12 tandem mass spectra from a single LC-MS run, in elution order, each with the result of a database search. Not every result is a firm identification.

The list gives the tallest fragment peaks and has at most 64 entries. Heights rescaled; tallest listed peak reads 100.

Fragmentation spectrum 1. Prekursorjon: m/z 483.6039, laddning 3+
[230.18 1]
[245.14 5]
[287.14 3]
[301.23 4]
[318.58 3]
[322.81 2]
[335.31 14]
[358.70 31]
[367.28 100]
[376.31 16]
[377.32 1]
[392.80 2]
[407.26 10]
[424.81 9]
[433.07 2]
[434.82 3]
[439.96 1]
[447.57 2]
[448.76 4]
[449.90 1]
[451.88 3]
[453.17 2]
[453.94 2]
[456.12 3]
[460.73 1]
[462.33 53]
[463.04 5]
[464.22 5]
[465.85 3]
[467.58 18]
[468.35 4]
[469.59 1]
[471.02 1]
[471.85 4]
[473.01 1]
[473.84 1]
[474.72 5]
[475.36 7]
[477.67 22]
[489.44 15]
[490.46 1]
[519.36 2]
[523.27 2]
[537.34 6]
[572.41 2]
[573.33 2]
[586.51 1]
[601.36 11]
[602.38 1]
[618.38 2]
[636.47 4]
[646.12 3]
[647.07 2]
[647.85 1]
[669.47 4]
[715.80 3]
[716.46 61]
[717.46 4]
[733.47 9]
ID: [+229.1629]-AYHDPM[+15.9949]LK[+229.1629]
ID confidence: confident, 99%
Modified residues: a TMT 6/10/11-plex tag on the N-terminus, oxidation on M6 and a TMT 6/10/11-plex tag on K8
Mass error: -0.0 ppm
Identified fragments:
301.23	b1
358.70	b4^2
367.28	y4^2
376.31	y1
377.32	y1 13C
407.26	b5^2
424.81	y5^2
464.22	b2
477.67	prec-H2O^3
489.44	y2
490.46	y2 13C
537.34	b7^2
601.36	b3
602.38	b3 13C
636.47	y3
716.46	b4
717.46	b4 13C
733.47	y4

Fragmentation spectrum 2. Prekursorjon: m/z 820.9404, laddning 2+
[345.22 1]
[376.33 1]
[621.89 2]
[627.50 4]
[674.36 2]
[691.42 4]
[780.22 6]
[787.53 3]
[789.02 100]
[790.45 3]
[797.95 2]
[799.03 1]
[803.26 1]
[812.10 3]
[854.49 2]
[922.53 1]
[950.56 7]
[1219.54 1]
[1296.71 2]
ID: [+229.1629]-DGNGTIYPM[+15.9949]AK[+229.1629]
ID confidence: fairly confident, 90%
Modified residues: a TMT 6/10/11-plex tag on the N-terminus, oxidation on M9 and a TMT 6/10/11-plex tag on K11
Mass error: +1.0 ppm
Identified fragments:
345.22	b1
376.33	y1
691.42	y4
787.53	b6
812.10	prec-H2O^2
854.49	y5
1296.71	y10

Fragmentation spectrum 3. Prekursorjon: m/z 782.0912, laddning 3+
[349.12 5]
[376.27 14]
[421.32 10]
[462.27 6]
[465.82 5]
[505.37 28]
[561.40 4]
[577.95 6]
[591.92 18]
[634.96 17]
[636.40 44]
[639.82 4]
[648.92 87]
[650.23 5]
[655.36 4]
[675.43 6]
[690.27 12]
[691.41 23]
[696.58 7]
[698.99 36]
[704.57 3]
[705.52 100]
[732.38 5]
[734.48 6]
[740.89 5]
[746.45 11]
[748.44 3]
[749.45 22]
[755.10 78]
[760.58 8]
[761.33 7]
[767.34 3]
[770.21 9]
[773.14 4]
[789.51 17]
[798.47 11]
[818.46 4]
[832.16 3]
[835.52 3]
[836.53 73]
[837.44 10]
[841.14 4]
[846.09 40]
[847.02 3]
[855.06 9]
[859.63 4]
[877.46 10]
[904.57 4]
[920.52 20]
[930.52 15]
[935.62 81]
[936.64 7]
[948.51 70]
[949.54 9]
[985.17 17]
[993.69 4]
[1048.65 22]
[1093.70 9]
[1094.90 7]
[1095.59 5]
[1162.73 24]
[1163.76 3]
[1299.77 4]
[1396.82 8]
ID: [+229.1629]-ESTQTTAPHNIVSLMEK[+229.1629]
ID confidence: confident, 99%
Modified residues: a TMT 6/10/11-plex tag on the N-terminus and a TMT 6/10/11-plex tag on K17
Mass error: +0.3 ppm
Identified fragments:
376.27	y1
505.37	y2
591.92	b9^2
636.40	y3
639.82	b10-H2O^2
648.92	b10^2
675.43	b4
696.58	b11-H2O^2
698.99	y10^2
705.52	b11^2
732.38	y4-NH3
734.48	y11^2
748.44	a5
749.45	y4
755.10	b12^2
789.51	b13-H2O^2
798.47	b13^2
818.46	y5-H2O
835.52	y13^2
836.53	y5
837.44	y5 13C
846.09	b14-H2O^2
855.06	b14^2
877.46	b6
920.52	b15^2 or a7
930.52	b7-H2O
935.62	y6
936.64	y6 13C
948.51	b7
949.54	b7 13C
985.17	b16^2
993.69	y16^2
1048.65	y7
1162.73	y8
1163.76	y8 13C
1299.77	y9
1396.82	y10

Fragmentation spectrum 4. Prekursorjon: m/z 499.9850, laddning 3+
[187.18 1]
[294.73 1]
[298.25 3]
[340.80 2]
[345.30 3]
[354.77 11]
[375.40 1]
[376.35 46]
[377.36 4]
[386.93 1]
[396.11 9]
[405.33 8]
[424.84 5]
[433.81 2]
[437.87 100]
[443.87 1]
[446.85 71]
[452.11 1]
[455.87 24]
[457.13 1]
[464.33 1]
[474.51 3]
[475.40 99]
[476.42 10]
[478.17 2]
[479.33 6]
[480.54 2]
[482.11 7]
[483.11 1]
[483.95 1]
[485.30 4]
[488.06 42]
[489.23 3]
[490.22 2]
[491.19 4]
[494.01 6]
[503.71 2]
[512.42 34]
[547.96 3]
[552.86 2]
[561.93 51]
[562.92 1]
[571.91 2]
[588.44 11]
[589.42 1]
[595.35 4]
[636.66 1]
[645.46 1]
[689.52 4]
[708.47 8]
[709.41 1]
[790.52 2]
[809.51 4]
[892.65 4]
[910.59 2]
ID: [+229.1629]-HDLLTTLVK[+229.1629]
ID confidence: confident, 99%
Modified residues: a TMT 6/10/11-plex tag on the N-terminus and a TMT 6/10/11-plex tag on K9
Mass error: -0.0 ppm
Identified fragments:
298.25	b3^2
345.30	y4^2
354.77	b4^2
376.35	y1
377.36	y1 13C
396.11	y5^2
405.33	b5^2
446.85	b6-H2O^2
455.87	b6^2
475.40	y2
476.42	y2 13C
494.01	prec-H2O^3
512.42	b7^2
552.86	b8-H2O^2
561.93	b8^2
588.44	y3
589.42	y3 13C
595.35	b3
689.52	y4
708.47	b4
709.41	b4 13C
790.52	y5
809.51	b5
910.59	b6

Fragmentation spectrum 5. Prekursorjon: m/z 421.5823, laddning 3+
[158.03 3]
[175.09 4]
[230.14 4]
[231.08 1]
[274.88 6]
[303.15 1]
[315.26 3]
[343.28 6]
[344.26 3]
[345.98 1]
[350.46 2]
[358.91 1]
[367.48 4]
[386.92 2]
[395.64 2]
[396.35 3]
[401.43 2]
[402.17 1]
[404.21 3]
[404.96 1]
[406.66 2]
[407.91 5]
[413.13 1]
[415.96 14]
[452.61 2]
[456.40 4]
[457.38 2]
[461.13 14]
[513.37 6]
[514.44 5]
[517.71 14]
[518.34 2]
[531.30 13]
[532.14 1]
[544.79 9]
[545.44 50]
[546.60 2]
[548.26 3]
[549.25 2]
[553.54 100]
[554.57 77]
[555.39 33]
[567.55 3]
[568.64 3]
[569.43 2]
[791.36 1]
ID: [+229.1629]-EGLEFAVIR
ID confidence: fairly confident, 85%
Modified residues: a TMT 6/10/11-plex tag on the N-terminus
Mass error: +1.4 ppm
Identified fragments:
158.03	y1-NH3
175.09	y1
544.79	b8^2

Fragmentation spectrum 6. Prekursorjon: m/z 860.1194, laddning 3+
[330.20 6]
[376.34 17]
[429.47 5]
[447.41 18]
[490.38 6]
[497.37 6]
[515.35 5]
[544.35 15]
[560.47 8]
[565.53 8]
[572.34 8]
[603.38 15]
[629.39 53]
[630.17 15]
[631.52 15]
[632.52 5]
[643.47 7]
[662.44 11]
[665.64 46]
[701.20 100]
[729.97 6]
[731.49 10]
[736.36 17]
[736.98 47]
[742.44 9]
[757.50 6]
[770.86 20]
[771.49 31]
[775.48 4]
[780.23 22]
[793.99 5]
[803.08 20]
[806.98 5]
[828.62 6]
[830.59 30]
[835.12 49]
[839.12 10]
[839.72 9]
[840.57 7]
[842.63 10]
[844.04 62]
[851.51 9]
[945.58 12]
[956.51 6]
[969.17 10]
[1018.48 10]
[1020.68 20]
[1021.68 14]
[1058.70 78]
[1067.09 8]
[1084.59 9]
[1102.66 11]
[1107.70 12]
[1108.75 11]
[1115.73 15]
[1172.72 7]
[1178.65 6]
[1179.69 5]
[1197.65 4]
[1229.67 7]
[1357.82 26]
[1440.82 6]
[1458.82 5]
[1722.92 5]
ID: [+229.1629]-AQGEAASADVEAAASYPEALAK[+229.1629]
ID confidence: fairly confident, 90%
Modified residues: a TMT 6/10/11-plex tag on the N-terminus and a TMT 6/10/11-plex tag on K22
Mass error: +1.4 ppm
Identified fragments:
376.34	y1
447.41	y2
560.47	y3
565.53	b10^2
629.39	b11^2
631.52	y4
632.52	y4 13C
665.64	b12^2
701.20	b13^2
736.36	b14^2
742.44	y5-H2O
757.50	b6
770.86	b15-H2O^2
780.23	b15^2
1020.68	y7
1021.68	y7 13C
1107.70	y8
1108.75	y8 13C
1178.65	y9

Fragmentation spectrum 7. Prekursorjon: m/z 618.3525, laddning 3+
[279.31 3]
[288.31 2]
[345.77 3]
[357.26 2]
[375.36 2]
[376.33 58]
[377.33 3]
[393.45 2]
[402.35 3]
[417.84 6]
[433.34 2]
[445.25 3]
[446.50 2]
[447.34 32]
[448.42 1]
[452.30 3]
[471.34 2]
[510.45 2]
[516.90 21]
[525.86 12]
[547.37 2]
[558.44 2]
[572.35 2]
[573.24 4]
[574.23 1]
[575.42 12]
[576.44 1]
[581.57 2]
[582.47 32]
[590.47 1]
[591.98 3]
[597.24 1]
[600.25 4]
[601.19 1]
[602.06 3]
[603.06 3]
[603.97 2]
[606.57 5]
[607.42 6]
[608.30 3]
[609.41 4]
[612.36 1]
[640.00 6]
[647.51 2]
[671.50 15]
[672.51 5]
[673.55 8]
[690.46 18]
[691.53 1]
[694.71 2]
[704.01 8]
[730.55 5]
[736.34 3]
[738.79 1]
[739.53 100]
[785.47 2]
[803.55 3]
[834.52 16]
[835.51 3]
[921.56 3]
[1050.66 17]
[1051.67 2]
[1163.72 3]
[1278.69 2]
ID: [+229.1629]-LQTVYSELDQAK[+229.1629]
ID confidence: confident, 99%
Modified residues: a TMT 6/10/11-plex tag on the N-terminus and a TMT 6/10/11-plex tag on K12
Mass error: +0.5 ppm
Identified fragments:
288.31	y3^2
345.77	y4^2
376.33	y1
377.33	y1 13C
402.35	y5^2
447.34	y2
448.42	y2 13C
452.30	b6-H2O^2
471.34	b2
510.45	y7^2
516.90	b7-H2O^2
525.86	b7^2
558.44	y3-NH3
575.42	y3
576.44	y3 13C
582.47	b8^2
591.98	y8^2
640.00	b9^2
671.50	b4
690.46	y4
691.53	y4 13C
704.01	b10^2
730.55	b11-H2O^2
739.53	b11^2
803.55	y5
834.52	b5
835.51	b5 13C
921.56	b6
1050.66	b7
1051.67	b7 13C
1163.72	b8
1278.69	b9

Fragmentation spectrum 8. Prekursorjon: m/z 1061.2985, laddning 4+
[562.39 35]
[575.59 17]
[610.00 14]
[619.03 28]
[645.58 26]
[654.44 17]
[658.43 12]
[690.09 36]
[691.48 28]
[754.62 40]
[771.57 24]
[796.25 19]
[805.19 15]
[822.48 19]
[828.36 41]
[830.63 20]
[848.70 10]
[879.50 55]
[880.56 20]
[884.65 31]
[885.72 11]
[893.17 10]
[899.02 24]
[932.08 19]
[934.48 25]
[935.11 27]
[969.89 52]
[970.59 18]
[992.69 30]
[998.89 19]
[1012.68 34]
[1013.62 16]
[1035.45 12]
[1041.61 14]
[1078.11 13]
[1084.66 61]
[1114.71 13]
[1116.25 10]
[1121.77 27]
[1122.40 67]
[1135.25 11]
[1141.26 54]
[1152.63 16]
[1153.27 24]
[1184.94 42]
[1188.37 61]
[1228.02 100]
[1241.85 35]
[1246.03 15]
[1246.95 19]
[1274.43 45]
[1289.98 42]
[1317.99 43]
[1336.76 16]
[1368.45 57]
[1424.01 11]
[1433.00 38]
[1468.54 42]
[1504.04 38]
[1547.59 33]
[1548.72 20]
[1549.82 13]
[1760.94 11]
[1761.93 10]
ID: [+229.1629]-GEEILIQHSAAETSGDAGEK[+229.1629]PDVLSQELGMEGEK[+229.1629]
ID confidence: confident, 99%
Modified residues: a TMT 6/10/11-plex tag on the N-terminus, a TMT 6/10/11-plex tag on K20 and a TMT 6/10/11-plex tag on K34
Mass error: +0.7 ppm
Identified fragments:
562.39	y3
575.59	b8^2
619.03	b9^2
654.44	b10^2
658.43	b4
690.09	b11^2
691.48	y4
754.62	b12^2
771.57	b5
805.19	b13^2
822.48	y5
828.36	b20^3
848.70	b14^2
879.50	y6
880.56	y6 13C
884.65	b6
885.72	b6 13C
899.02	b22^3
932.08	b23^3
934.48	b16^2
969.89	b24^3 or b17^2
992.69	y7
998.89	b18^2 or b25^3
1012.68	b7
1013.62	b7 13C
1041.61	b26^3
1084.66	b27^3
1121.77	y8 or a8
1141.26	b29^3
1152.63	y17^2
1184.94	b30^3
1188.37	y18^2
1228.02	b31^3
1241.85	b20^2
1246.03	y19^2
1246.95	b32^3
1274.43	y20^2
1289.98	b33^3 or b21^2
1317.99	y21^2
1336.76	y10
1368.45	y22^2
1424.01	y23-H2O^2
1433.00	y23^2
1468.54	y24^2
1504.04	y25^2
1547.59	y26^2
1760.94	y14
1761.93	y14 13C

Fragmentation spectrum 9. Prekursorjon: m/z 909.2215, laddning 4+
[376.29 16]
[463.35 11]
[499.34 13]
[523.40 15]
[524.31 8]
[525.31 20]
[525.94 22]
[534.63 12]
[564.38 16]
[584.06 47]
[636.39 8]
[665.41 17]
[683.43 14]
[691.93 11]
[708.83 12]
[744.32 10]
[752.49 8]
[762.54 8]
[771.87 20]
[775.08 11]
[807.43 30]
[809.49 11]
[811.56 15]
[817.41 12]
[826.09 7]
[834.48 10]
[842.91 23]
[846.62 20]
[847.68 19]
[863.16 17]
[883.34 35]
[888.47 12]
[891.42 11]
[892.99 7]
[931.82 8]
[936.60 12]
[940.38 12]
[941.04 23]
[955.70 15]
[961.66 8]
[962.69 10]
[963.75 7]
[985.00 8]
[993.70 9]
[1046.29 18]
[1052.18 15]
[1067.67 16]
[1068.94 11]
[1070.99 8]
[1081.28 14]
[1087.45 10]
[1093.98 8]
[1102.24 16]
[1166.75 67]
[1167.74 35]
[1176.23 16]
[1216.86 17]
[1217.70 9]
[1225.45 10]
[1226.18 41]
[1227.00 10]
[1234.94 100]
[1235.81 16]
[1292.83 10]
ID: [+229.1629]-VGLPSPSSLVPGSSSQLSGNGNSGTSGPSGSTTSK[+229.1629]
ID confidence: confident, 99%
Modified residues: a TMT 6/10/11-plex tag on the N-terminus and a TMT 6/10/11-plex tag on K35
Mass error: +0.9 ppm
Identified fragments:
376.29	y1
463.35	y2
499.34	b3
525.94	y9^2
564.38	y3
584.06	b10^2
665.41	y4
683.43	b5
691.93	y13^2
752.49	y5
762.54	b6-H2O
809.49	y6
834.48	y16^2
863.16	y17^2
936.60	b8-H2O
955.70	b18^2
993.70	y8
1067.67	b9
1070.99	y21^2
1166.75	b10
1167.74	b10 13C
1234.94	y25^2
1292.83	b26^2 or a12

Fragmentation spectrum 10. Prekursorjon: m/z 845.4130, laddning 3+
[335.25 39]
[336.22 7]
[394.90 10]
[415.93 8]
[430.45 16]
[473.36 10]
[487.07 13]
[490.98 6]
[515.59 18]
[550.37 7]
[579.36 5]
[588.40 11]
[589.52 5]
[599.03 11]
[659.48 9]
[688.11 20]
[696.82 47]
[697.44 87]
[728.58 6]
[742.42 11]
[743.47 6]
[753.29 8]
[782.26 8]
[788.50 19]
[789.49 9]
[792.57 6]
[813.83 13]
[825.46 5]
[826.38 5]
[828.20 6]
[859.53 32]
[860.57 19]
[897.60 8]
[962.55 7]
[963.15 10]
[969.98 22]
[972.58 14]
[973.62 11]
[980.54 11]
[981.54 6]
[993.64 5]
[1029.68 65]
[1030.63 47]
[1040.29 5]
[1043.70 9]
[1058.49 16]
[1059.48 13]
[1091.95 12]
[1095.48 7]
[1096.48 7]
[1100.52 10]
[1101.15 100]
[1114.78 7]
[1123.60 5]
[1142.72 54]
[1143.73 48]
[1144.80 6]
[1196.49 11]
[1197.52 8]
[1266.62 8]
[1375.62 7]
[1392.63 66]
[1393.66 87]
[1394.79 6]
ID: [+229.1629]-NLMAEALGIPVTDHTYEDC[+57.0215]R
ID confidence: confident, 99%
Modified residues: a TMT 6/10/11-plex tag on the N-terminus and carbamidomethylation on C19
Mass error: +1.1 ppm
Identified fragments:
335.25	y2
394.90	b5^2
430.45	b6^2
487.07	b7^2
490.98	y7^2
515.59	b8^2 or y13-H2O^3
579.36	y4
588.40	b3
589.52	b3 13C
599.03	y9^2
659.48	b4
696.82	y11^2
742.42	y5
743.47	y5 13C
753.29	y12^2
782.26	y13^2
788.50	b5
789.49	b5 13C
825.46	y6-H2O
859.53	b6
860.57	b6 13C
972.58	b7
973.62	b7 13C
980.54	y7
981.54	y7 13C
1029.68	b8
1030.63	b8 13C
1095.48	y8
1100.52	b18^2
1114.78	a9
1142.72	b9
1143.73	b9 13C
1196.49	y9
1197.52	y9 13C
1375.62	y11-NH3
1392.63	y11

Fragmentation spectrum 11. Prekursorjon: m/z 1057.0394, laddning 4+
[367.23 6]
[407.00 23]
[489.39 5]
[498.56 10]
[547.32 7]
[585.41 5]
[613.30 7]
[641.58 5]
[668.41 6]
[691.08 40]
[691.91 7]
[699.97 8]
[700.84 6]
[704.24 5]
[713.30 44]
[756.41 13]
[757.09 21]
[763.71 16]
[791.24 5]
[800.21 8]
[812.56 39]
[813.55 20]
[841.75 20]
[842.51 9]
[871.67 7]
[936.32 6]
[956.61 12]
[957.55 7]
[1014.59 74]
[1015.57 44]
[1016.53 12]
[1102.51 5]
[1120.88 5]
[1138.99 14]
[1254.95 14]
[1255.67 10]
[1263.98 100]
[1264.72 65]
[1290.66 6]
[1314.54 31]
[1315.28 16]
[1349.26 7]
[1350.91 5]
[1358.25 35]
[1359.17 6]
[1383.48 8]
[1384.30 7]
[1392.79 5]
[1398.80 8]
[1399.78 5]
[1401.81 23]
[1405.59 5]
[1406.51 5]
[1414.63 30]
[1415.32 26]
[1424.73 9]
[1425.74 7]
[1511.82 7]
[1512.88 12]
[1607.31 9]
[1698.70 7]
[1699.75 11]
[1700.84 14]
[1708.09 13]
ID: [+229.1629]-TDTPPSSVPTSVISTPSTEEIQSETPGDAQGSPPELK[+229.1629]
ID confidence: fairly confident, 90%
Modified residues: a TMT 6/10/11-plex tag on the N-terminus and a TMT 6/10/11-plex tag on K37
Mass error: +1.7 ppm
Identified fragments:
407.00	y5^2
489.39	y2
547.32	b3
713.30	y12^2 or a5
756.41	b13^2
763.71	y13^2
812.56	y5
813.55	y5 13C
871.67	y15^2
956.61	y7
957.55	y7 13C
1014.59	b8
1015.57	b8 13C
1263.98	y22^2
1314.54	y23^2
1350.91	b24^2
1398.80	b12
1399.78	b12 13C
1414.63	y25^2
1424.73	y12
1425.74	y12 13C
1511.82	b13
1699.75	b15 or y31^2

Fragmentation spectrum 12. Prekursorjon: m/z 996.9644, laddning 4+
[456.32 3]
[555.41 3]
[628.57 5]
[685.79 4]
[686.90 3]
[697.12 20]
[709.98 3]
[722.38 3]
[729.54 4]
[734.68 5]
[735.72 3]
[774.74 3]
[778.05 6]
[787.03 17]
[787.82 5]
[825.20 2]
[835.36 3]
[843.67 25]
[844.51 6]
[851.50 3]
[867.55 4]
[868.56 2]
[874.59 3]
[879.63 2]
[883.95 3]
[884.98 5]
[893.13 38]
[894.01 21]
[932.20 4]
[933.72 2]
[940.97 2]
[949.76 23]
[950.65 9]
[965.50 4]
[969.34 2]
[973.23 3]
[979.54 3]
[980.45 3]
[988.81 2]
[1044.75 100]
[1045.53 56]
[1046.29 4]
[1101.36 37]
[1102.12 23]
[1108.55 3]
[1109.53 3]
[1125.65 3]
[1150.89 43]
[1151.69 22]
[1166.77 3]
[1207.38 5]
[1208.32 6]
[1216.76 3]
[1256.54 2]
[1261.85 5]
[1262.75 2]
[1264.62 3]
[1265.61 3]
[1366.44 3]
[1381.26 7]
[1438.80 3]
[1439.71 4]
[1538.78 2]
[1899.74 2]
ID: [+229.1629]-M[+15.9949]MITEEQM[+15.9949]DSDIVIPQDVTEDC[+57.0215]GMAEHLEK[+229.1629]
ID confidence: leaning, 70%
Other possibilities: [+229.1629]-MM[+15.9949]ITEEQM[+15.9949]DSDIVIPQDVTEDC[+57.0215]GMAEHLEK[+229.1629] (doubtful, 30%)
Identified fragments (top candidate):
697.12	y16^3
709.98	y10^2
722.38	b4
787.03	b11^2
843.67	y20^3 or b12^2
851.50	b5
867.55	y5-NH3
868.56	y5-NH3 13C
874.59	y13^2
893.13	b13^2
949.76	b14^2
980.45	b6
1044.75	y16^2
1101.36	y17^2
1108.55	b7
1125.65	y8-H2O
1150.89	y18^2
1207.38	y19^2
1264.62	y20^2

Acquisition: The sample derives from Homo sapiens. Sample conditions: run type: fraction series; strain: Jurkat; material: cells; health: T-cell acute lymphoblastic leukemia cell line; time: 4 hours; tmt channels: vehicle (DMSO) x3, ALV1 1 µM, ALV2 1 µM; fraction: 24. For digestion, trypsin was used. For these measurements the instrument was Orbitrap Fusion Lumos and fragmentation was done by CID. The fragment scans are low resolution (about ±0.5 m/z).